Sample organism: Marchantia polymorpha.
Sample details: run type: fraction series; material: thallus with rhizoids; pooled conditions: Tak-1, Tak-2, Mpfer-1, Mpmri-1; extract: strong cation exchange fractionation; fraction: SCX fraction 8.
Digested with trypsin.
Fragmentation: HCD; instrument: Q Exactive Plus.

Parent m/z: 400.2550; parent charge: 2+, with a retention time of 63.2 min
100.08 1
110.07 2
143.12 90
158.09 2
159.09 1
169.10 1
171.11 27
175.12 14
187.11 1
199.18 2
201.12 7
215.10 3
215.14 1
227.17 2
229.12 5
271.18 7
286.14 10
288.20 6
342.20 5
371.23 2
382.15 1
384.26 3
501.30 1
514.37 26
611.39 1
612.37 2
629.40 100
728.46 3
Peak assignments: 175.12 [y1], 288.20 [y2], 514.37 [y4], 629.40 [y5], 728.46 [y6], 171.11 [b2], 286.14 [b3], 158.09 [y1-17], 271.18 [y2-17], 384.26 [y3-17], 611.39 [y5-18], 612.37 [y5-17], 143.12 [a2], 187.11 [VD-28 internal], 199.18 [IL-28 internal], 201.12 [DI-28 internal], 215.10 [VD internal], 227.17 [IL internal], 229.12 [DI internal], 342.20 [DIL internal]
Proposed peptide: AVDILLR
Match confidence: 0.98
PTMs: none
Calculated mass: 798.4963 Da
Intensity explained: 97%
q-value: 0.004
Protein: GST N-terminal domain-containing protein (Mp_4g23710, A0AAF6BD26)
Residues: 16-22
Neutral mass: 798.495 Da